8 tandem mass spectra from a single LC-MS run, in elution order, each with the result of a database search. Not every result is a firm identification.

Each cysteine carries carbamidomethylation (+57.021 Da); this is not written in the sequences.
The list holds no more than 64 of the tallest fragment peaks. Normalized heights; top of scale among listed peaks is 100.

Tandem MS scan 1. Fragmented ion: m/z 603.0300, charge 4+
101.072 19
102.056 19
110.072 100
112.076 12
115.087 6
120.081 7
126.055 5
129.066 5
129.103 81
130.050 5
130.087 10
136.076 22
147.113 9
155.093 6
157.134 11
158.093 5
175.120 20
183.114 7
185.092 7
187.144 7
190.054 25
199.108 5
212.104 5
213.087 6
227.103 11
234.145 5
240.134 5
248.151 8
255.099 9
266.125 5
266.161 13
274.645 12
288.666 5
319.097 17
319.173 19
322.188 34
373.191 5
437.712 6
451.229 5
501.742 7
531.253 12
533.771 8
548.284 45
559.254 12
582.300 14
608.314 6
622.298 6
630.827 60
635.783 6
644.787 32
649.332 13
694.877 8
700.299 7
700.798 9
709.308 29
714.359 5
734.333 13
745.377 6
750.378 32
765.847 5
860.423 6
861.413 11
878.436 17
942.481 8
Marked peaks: y_1+ 175.120; y_2+ 322.188; y_3+ 451.229; y_4+ 548.284; y_4++ 274.645; y_5+ 649.332; y_6+ 750.378; y_7+ 878.436; b_2+ 266.161; b_5+ 608.314; b_6+ 745.377; b_6++ 373.191; b_7++ 437.712; b_8++ 501.742; b_9++ 559.254; b_11++ 644.787; b_12++ 709.308; b_13++ 765.847; y_1-NH3+ 158.093; y_4-NH3+ 531.253; y_7-H2O+ 860.423; y_7-NH3+ 861.413; b_2-H2O+ 248.151; b_11-H2O++ 635.783; b_12-H2O++ 700.299; b_12-NH3++ 700.798; internal-TP 199.108; internal-PE 227.103; Imm-Q 101.072; Imm-E 102.056; Imm-H 110.072; Imm-F 120.081
ID: HKVNEHEQDGNELQTTPEFR with an M+1 precursor
P(correct): 85%

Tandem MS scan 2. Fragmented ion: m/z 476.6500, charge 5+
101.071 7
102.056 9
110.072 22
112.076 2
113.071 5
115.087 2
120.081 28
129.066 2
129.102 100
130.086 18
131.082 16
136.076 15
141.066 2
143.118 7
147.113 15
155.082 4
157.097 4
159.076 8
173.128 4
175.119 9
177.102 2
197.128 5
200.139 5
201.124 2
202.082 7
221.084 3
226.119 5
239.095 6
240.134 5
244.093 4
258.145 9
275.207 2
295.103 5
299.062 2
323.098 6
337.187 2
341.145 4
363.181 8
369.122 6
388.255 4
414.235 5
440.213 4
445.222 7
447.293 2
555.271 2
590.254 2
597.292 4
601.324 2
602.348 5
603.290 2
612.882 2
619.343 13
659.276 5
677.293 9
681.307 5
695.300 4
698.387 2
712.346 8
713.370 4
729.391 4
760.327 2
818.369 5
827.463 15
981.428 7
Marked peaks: y_1+ 147.113; y_5+ 681.307; y_6+ 818.369; y_7+ 981.428; y_8++ 555.271; y_11++ 712.346; y_1-H2O+ 129.102; y_1-NH3+ 130.086; y_2-H2O+ 258.145; y_9-NH3++ 603.290; Imm-Q 101.071; Imm-E 102.056; Imm-H 110.072; Imm-F 120.081; Imm-Y 136.076
ID: IKKTQDQ[Deamidated]ISNIKYHEEFEK
P(correct): 35%
Alternatives: IKKTQ[Deamidated]DQISNIKYHEEFEK - 35%; IKKTQDQISNIKYHEEFEK with an M+1 precursor - 15%

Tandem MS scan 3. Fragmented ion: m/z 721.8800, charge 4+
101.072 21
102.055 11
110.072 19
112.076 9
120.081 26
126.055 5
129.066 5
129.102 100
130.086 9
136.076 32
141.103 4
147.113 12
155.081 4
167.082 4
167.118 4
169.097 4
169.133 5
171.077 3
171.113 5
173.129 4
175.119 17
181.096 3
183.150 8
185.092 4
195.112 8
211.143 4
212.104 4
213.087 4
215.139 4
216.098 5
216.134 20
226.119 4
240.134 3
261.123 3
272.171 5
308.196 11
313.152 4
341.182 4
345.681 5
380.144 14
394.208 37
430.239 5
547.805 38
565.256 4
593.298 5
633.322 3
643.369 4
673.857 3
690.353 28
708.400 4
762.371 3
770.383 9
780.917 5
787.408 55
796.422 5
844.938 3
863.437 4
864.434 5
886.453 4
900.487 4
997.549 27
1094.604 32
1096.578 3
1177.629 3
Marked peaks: y_1+ 175.119; y_2+ 272.171; y_4+ 430.239; y_5+ 593.298; y_6+ 690.353; y_6++ 345.681; y_7+ 787.408; y_7++ 394.208; y_8+ 900.487; y_9+ 997.549; y_10+ 1094.604; y_10++ 547.805; b_11+ 1177.629; b_15++ 780.917; b_16++ 844.938; y_7-NH3+ 770.383; y_15-H2O++ 796.422; b_2-H2O+ 169.097; b_17-H2O++ 886.453; internal-PS-H2O 167.082; internal-PP-CO 167.118; internal-PL-CO 183.150; internal-PS 185.092; internal-PP 195.112; internal-PL 211.143; internal-SQ 216.098; internal-SK 216.134; internal-PY 261.123; internal-PPL 308.196; internal-PSQ 313.152; Imm-Q 101.072; Imm-H 110.072; Imm-Y 136.076
ID: VSKPSQLQAHTPASQQTPPLPPYASPR with an M+1 precursor
P(correct): 75%
Alternatives: VSKPSQLQ[Deamidated]AHTPASQQTPPLPPYASPR - 5%; VSKPSQ[Deamidated]LQAHTPASQQTPPLPPYASPR - 5%

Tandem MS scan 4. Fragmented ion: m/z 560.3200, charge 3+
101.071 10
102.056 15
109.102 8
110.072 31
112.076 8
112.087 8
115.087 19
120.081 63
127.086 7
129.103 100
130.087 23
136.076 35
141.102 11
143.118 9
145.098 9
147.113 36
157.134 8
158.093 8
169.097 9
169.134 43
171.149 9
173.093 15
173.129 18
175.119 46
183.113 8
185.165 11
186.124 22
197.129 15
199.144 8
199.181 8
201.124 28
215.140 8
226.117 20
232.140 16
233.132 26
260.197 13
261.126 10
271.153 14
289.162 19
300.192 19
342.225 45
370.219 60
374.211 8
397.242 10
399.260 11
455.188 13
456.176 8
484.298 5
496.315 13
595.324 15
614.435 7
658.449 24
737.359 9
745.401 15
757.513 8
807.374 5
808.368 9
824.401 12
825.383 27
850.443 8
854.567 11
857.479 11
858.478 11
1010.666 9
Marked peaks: y_1+ 147.113; y_2+ 260.197; y_6+ 658.449; y_7+ 757.513; y_8+ 854.567; b_2+ 271.153; b_3+ 370.219; b_5+ 595.324; b_7+ 825.383; y_1-H2O+ 129.103; y_1-NH3+ 130.087; b_5-H2O++ 289.162; b_7-H2O+ 807.374; a_3+ 342.225; internal-VTV 300.192; internal-PVTV 397.242; internal-VTVV 399.260; internal-PVTVV 496.315; Imm-Q 101.071; Imm-R-NH3 112.087
ID: RNVPQN[Deamidated]DPVTVVVLK
P(correct): 90%
Alternatives: RNVPQ[Deamidated]NDPVTVVVLK - 5%
Same sequence; the site is what is uncertain.

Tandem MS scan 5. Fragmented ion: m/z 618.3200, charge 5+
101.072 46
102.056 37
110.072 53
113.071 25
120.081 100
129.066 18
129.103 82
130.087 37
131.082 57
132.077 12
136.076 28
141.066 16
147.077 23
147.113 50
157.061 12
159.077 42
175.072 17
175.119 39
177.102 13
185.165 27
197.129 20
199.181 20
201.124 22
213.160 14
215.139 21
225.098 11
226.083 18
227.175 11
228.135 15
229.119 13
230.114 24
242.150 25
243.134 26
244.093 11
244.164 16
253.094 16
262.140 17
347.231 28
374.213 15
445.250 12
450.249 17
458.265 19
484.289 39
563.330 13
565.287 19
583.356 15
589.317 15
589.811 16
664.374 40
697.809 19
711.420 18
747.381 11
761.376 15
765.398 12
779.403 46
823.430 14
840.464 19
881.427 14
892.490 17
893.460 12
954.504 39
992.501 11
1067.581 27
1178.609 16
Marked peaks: y_1+ 147.113; y_3+ 347.231; y_4+ 484.289; y_5+ 583.356; y_6+ 711.420; y_7+ 840.464; y_8+ 954.504; y_9+ 1067.581; y_15+++ 589.317; b_2+ 159.077; y_1-H2O+ 129.103; y_1-NH3+ 130.087; y_7-NH3+ 823.430; y_10-NH3+ 1178.609; y_10-NH3++ 589.811; b_2-H2O+ 141.066; b_18-NH3++ 881.427; a_2+ 131.082; Imm-Q 101.072; Imm-E 102.056; Imm-H 110.072
ID: ASSSGSASKSDKDLETQVIQLNEQVHSLK with an M+1 precursor
P(correct): 90%

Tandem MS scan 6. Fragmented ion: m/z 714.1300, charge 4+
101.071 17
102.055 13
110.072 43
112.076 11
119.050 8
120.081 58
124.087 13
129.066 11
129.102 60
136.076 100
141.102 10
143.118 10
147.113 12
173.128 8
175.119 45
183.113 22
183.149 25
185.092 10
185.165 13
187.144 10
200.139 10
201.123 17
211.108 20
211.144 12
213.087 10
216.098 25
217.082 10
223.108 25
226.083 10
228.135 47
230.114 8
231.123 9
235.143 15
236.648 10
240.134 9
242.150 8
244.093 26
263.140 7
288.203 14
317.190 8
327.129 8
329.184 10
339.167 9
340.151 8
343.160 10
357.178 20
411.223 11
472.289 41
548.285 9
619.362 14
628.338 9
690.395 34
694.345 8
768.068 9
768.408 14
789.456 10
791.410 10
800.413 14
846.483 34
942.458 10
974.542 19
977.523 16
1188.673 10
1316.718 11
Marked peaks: y_1+ 175.119; y_4+ 472.289; y_4++ 236.648; y_5+ 619.362; y_6+ 690.395; y_7+ 789.456; y_8+ 846.483; y_9+ 974.542; y_11+ 1188.673; y_12+ 1316.718; y_18++ 977.523; b_2+ 228.135; b_3+ 357.178; b_2-NH3+ 211.108; b_3-H2O+ 339.167; b_3-NH3+ 340.151; a_2+ 200.139; a_3+ 329.184; internal-IS-CO 173.128; internal-IS-H2O 183.113; internal-PI-CO 183.149; internal-IS 201.123; internal-PI 211.144; internal-NE-CO 216.098; internal-TD 217.082; internal-NE-H2O 226.083; internal-QT 230.114; internal-LQ 242.150; internal-NE 244.093; internal-NEV 343.160; Imm-Q 101.071; Imm-E 102.055; Imm-H 110.072; Imm-F 120.081
ID: INEVQTDVGVDTKHQTLQGVAFPISR with an M+1 precursor
P(correct): 90%

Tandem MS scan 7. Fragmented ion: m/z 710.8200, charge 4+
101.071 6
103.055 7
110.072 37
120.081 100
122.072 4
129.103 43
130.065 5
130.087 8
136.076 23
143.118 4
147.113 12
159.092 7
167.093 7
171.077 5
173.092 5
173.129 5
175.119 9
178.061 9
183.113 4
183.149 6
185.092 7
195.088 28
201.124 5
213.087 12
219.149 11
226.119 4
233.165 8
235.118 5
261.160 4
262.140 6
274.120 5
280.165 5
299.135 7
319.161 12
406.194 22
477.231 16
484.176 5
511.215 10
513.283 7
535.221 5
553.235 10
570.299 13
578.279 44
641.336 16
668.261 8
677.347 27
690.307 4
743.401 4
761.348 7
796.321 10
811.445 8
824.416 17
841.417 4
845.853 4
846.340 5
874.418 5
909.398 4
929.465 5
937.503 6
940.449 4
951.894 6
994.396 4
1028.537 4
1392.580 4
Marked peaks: y_1+ 147.113; y_2+ 262.140; y_3+ 319.161; y_4+ 406.194; y_5+ 477.231; y_6+ 578.279; y_7+ 677.347; y_8+ 824.416; y_9+ 937.503; b_2+ 195.088; b_6+ 553.235; b_7+ 668.261; b_8+ 796.321; b_9+ 909.398; b_10++ 535.221; b_12+ 1392.580; b_15++ 845.853; b_17++ 951.894; y_1-H2O+ 129.103; y_1-NH3+ 130.087; a_2+ 167.093; internal-TA 173.092; internal-VT-CO 173.129; internal-VT-H2O 183.113; internal-PS 185.092; internal-VT 201.124; internal-PD 213.087; internal-LF-CO 233.165; internal-HP 235.118; internal-LF 261.160; internal-LC 274.120; internal-PSN 299.135; internal-CWH 484.176; internal-PSNPD 511.215; Imm-Q 101.071; Imm-H 110.072; Imm-F 120.081; Imm-W 159.092
ID: GHGDSVDQLCWHPSNPDLFVTASGDK with an M+1 precursor
P(correct): 60%
Alternatives: GHGDSVDQLCWHPSN[Deamidated]PDLFVTASGDK - 30%
The 1 Da shift has two readings: isotope or deamidation.

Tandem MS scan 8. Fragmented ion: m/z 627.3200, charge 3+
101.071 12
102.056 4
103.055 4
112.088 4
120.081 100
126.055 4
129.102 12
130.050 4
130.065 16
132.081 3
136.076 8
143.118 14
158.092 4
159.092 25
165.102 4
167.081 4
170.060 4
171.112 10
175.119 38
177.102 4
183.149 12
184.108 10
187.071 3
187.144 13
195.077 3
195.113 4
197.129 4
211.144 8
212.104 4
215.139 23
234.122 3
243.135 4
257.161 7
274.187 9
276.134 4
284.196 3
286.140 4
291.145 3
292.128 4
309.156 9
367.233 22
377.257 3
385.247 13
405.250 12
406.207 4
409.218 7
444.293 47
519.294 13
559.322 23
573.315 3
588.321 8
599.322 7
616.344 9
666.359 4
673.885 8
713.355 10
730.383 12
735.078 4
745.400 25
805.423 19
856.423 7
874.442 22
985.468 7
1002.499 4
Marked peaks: y_1+ 175.119; y_2+ 274.187; y_4+ 444.293; y_5+ 559.322; y_6+ 745.400; y_7+ 874.442; y_8+ 1002.499; b_2+ 212.104; b_3+ 309.156; b_4+ 406.207; b_6+ 616.344; b_7+ 730.383; y_1-NH3+ 158.092; y_2-NH3+ 257.161; y_7-H2O+ 856.423; y_8-NH3+ 985.468; b_2-NH3+ 195.077; b_3-H2O+ 291.145; b_3-NH3+ 292.128; b_6-NH3+ 599.322; b_7-NH3+ 713.355; a_2+ 184.108; internal-GL-CO 143.118; internal-GL 171.112; internal-PI-CO 183.149; internal-PP 195.113; internal-PI 211.144; internal-FQ 276.134; internal-DGL 286.140; internal-PPPI 405.250; internal-PPPIN 519.294; internal-PPPINF 666.359; Imm-Q 101.071; Imm-E 102.056; Imm-R-NH3 112.088; Imm-F 120.081; Imm-W 159.092
ID: NPPPPINFQEWDGLVR with an M+1 precursor
P(correct): 85%

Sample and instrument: The biological source of the sample is Homo sapiens. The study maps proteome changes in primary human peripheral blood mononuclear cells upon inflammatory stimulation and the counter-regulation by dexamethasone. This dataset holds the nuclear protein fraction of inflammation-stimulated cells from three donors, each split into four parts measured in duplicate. Sample conditions: material: peripheral blood mononuclear cells; treatment: inflammatory stimulation; extract: nuclear proteins; method: Q Exactive LC-MS/MS. Digested with trypsin. Fragmentation = HCD.